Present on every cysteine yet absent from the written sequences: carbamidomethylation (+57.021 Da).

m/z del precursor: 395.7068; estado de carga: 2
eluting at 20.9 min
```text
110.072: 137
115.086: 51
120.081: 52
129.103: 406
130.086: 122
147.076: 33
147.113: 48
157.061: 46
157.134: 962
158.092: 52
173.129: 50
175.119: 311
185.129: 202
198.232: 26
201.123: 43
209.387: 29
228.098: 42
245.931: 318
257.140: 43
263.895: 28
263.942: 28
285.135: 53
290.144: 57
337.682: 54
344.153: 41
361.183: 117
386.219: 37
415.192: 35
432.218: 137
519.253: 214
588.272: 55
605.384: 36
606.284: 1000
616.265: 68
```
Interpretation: ALSSAGER 0.99
Molecular formula: C31H55N11O13
Precursor error: +1.2 ppm
Share of listed intensity explained: 65%
Bonds covered: 5 of 7
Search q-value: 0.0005
Source protein: Laminin subunit beta-2 (LAMB2, P55268)
Residues: 1652-1659
Protein's organism: Homo sapiens
Peak assignments:
606.28: y6
157.13: a2
175.12: y1
519.25: y5
185.13: b2
432.22: y4
361.18: y3
588.27: y6-H2O
158.09: y1-NH3
173.13: int. LS-CO
201.12: int. LS
344.15: y3-NH3
415.19: y4-NH3

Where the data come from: The sample was prepared from Homo sapiens. Biopsies homogenised in RIPA with inhibitors; pools of five per outcome separated by SDS-PAGE, lanes cut into horizontal slices, in-gel reduction, alkylation and trypsin digestion; nano-UHPLC-MS/MS on Q Exactive HF, label-free. Conditions of this sample: run type: fraction series; material: kidney cortex biopsy, pooled; fraction: gel slice 05. Proteolytic enzyme: trypsin. The instrument was Q Exactive HF.